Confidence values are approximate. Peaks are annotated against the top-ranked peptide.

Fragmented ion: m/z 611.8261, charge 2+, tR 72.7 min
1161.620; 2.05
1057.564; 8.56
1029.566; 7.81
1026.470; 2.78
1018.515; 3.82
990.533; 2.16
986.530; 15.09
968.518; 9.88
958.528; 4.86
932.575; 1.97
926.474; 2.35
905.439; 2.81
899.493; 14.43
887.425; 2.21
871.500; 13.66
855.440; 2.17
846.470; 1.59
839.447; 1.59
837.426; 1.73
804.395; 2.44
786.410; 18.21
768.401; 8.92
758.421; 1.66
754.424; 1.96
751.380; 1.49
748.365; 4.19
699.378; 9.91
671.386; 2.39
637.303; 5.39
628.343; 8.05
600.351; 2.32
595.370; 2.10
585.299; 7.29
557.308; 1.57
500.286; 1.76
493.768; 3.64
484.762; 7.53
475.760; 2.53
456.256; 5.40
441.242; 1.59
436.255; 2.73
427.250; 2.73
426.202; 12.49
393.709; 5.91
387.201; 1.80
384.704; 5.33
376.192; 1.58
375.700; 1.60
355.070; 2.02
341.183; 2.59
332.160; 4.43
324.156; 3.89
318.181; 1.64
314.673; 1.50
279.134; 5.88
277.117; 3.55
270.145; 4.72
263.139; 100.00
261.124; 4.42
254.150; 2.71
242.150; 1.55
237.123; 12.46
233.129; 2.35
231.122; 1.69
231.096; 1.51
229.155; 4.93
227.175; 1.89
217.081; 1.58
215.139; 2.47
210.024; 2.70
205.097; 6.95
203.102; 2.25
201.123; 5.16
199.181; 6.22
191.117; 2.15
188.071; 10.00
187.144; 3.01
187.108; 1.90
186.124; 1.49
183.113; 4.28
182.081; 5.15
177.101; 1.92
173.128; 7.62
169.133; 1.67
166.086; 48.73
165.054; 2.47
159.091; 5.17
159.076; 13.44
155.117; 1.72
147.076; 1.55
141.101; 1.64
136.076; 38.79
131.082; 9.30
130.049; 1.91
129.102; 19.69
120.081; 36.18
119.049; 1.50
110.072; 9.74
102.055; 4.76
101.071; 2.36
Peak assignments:
101.071  imm(Q)
102.055  imm(E)
120.081  imm(F)
166.086  y(1)
203.102  a(2)
231.096  b(2)
237.123  y(2)
314.673  b(5) 2+
324.156  y(3)
341.183  b(6)-H2O 2+
384.704  b(7)-H2O 2+
387.201  b(3)
393.709  b(7) 2+
441.242  b(8)-H2O 2+
484.762  b(9)-H2O 2+
493.768  b(9) 2+
500.286  b(4)
600.351  a(5)
628.343  b(5)
671.386  a(6)
699.378  b(6)
758.421  a(7)
768.401  b(7)-H2O
786.410  b(7)
871.500  a(8)
899.493  b(8)
958.528  a(9)
968.518  b(9)-H2O
986.530  b(9)
1029.566  a(10)
1057.564  b(10)
Peptide candidates: {"TERLQASISAF": "firm"}
Molecular formula: C53H87N15O18
Monoisotopic mass: 1221.6354 Da
Error: +1.9 ppm
Explained intensity: 41%
Cleavages seen: 9 of 10
Precursor neutral mass: 1221.638 Da
Stretches of unproven order: T1-E2

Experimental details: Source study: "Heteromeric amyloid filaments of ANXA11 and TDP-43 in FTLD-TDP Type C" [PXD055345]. The sample was prepared from Homo sapiens. Experimental condition: material: prefrontal cortex, sarkosyl-insoluble filament extract; clinical group: FTLD-TDP type C; extract: sarkosyl-insoluble, chymotrypsin digest; fraction: 3. Proteins were proteolysed with chymotrypsin. Setup: Q Exactive Plus, HCD.